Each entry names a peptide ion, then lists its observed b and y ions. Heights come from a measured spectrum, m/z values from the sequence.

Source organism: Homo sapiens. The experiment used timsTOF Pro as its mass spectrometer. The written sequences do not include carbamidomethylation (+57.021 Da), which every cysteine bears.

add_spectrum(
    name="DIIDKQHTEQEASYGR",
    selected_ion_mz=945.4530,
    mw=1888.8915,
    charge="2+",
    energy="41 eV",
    mz_values=[395.2037,482.2358,553.2729,585.3243,713.3828,810.3741,850.4418,939.4166,951.4894,1040.4644,1177.5232,1305.5818,1408.6703],
    intensity_values=[1.00,0.31,0.26,0.28,0.20,0.49,0.42,0.19,0.10,0.23,0.22,0.34,0.12],
    label=["y3","y4","y5","b5","b6","y7","b7","y8","b8","y9","y10","y11","b12"]
)

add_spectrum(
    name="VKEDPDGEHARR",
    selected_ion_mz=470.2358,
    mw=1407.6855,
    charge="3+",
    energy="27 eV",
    mz_values=[270.1617,331.2201,357.2133,363.1937,402.2572,420.7072,469.2336,472.2402,526.7470,539.3161,591.2683,655.3158,684.3199,725.3801,840.4071,937.4598],
    intensity_values=[0.07,0.05,0.15,0.24,0.05,0.09,1.00,0.10,0.12,0.05,0.24,0.16,0.06,0.10,0.11,0.04],
    label=["y4^2","y2","b3","y6^2","y3","y7^2","y8^2","b4","y9^2","y4","y10^2","y11^2","b6","y6","y7","y8"]
)

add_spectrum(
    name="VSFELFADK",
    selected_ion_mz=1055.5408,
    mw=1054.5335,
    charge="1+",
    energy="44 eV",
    mz_values=[333.1768,463.2187,480.2453,576.3028,593.3293,722.3719,723.3712,794.4083,869.4404,909.4352],
    intensity_values=[0.70,0.34,1.00,0.77,0.91,0.58,0.72,0.36,0.19,0.67],
    label=["y3","b4","y4","b5","y5","y6","b6","b7","y7","b8"]
)

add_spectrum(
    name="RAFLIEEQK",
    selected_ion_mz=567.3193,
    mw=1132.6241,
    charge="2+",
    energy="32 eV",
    mz_values=[275.1714,404.2140,488.2980,533.2566,601.3820,646.3406,730.4246,859.4672,906.4931,977.5302,987.5258],
    intensity_values=[0.19,0.14,0.50,0.26,0.37,0.12,1.00,0.55,0.08,0.09,0.13],
    label=["y2","y3","b4","y4","b5","y5","b6","b7","y7","y8","b8"]
)

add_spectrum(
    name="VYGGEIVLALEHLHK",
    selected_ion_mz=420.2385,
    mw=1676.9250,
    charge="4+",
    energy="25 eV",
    mz_values=[284.1717,377.1819,388.7243,397.2558,424.2429,480.7849,506.2245,530.3191,534.3147,619.3086,663.3573,718.3770,776.4413,831.4611,847.4785,960.5625],
    intensity_values=[1.00,0.59,0.57,0.69,0.69,0.41,0.13,0.29,0.15,0.73,0.52,0.29,0.15,0.29,0.76,0.13],
    label=["y2","b4","y6^2","y3","y7^2","y8^2","b5","y9^2","y4","b6","y5","b7","y6","b8","y7","y8"]
)

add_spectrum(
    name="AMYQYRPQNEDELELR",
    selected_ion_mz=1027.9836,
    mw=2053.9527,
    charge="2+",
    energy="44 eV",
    mz_values=[288.2030,530.3297,659.3723,774.3992,813.3712,1038.4825,1398.6971,1525.6376],
    intensity_values=[0.93,0.75,0.95,1.00,0.91,0.77,0.23,0.27],
    label=["y2","y4","y5","y6","b6","b8","y11","b12"]
)

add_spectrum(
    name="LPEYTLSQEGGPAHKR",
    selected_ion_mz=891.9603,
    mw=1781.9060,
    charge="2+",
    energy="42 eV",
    mz_values=[303.2139,340.1867,440.2728,503.2500,604.2977,608.3627,665.3842,717.3818,722.4056,804.4138,851.4482,932.4724,979.5068,1061.5150,1066.5388,1179.6229,1280.6705,1572.7765],
    intensity_values=[0.14,0.91,0.74,0.92,0.91,0.37,0.64,0.76,1.00,0.54,0.54,0.14,0.33,0.51,0.33,0.16,0.14,0.33],
    label=["y2","b3","y3","b4","b5","y5","y6","b6","y7","b7","y8","b8","y9","b9","y10","y11","y12","y14"]
)

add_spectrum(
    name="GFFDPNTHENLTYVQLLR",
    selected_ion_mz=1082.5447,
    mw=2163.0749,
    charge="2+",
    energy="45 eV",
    mz_values=[467.1925,529.3456,628.4141,779.3359,791.4774,916.3948,1005.6091,1045.4374,1119.6521],
    intensity_values=[0.56,1.00,0.88,0.44,0.47,0.14,0.53,0.74,0.92],
    label=["b4","y4","y5","b7","y6","b8","y8","b9","y9"]
)

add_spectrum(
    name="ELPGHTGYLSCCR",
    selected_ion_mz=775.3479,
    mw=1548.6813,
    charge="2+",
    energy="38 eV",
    mz_values=[243.1339,340.1867,495.1802,534.2671,582.2123,635.3148,695.2963,855.3995,858.3597,915.3812,968.4836,1016.4288,1153.4877,1210.5092,1307.5620],
    intensity_values=[0.39,0.44,0.29,1.00,0.41,0.26,0.70,0.80,0.37,0.67,0.27,0.76,0.26,0.60,0.47],
    label=["b2","b3","y3","b5","y4","b6","y5","b8","y6","y7","b9","y8","y9","y10","y11"]
)